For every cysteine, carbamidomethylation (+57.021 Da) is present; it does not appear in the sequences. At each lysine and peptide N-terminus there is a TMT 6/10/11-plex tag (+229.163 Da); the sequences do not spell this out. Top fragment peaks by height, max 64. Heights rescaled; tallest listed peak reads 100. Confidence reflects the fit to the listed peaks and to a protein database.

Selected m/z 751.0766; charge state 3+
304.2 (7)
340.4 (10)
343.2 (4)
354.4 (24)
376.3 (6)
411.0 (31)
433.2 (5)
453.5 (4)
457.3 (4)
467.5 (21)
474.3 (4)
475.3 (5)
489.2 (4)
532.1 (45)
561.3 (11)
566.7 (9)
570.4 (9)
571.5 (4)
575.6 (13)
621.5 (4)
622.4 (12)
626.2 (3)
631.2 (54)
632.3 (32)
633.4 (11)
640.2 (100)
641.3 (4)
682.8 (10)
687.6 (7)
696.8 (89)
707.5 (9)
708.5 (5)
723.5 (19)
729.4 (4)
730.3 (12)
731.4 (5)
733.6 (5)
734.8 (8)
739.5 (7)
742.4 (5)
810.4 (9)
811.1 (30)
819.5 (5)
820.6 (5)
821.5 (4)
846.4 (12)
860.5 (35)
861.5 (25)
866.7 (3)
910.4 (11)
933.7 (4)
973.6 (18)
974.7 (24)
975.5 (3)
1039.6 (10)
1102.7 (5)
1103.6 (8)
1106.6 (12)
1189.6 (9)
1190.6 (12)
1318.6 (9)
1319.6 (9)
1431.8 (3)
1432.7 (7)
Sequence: VQLHLIESEILDAQEER
Confidence: firm
PTMs: only the fixed ones | Chemical formula: C95[13C]4H164N25[15N]O33 | Calculated monoisotopic mass: 2250.2059 Da | Share of listed intensity explained: 69% | Protein's organism: Homo sapiens | Precursor neutral mass: 2250.208 Da | Residues the ladder does not order: V1-Q2, L11-D12, E16-R17
Peak labels:
ion	m/z
y2	304.2
y3	433.2
y4	561.3
y7	860.5
y8	973.6
y9	1102.7
y10	1189.6
y11	1318.6
y12	1431.8
b2	457.3
b3	570.4
b4	707.5
b4²⁺	354.4
b5²⁺	411.0
b6	933.7
b6²⁺	467.5
b7²⁺	532.1
b8²⁺	575.6
b9²⁺	640.2
b10²⁺	696.8
b12²⁺	810.4
b13²⁺	846.4
b14²⁺	910.4
b15²⁺	974.7
y6-H2O	729.4
y6-NH3	730.3
b9-H2O²⁺	631.2
b10-H2O²⁺	687.6
b8-H2O²⁺ or b8-NH3²⁺	566.7
b3 iso1	571.5
b4 iso1	708.5
y6-NH3 iso1	731.4
y11 iso1	1319.6

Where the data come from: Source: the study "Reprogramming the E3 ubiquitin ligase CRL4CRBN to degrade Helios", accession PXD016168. The sample comes from Homo sapiens. Sample conditions: run type: fraction series; strain: Jurkat; material: cells; health: T-cell acute lymphoblastic leukemia cell line; time: 4 hours; tmt channels: vehicle (DMSO) x3, ALV1 1 µM, ALV2 1 µM; fraction: 23. Proteins were proteolysed with trypsin. MS instrument: Orbitrap Fusion Lumos | fragmentation: CID. Fragment m/z values are accurate only to about 0.5.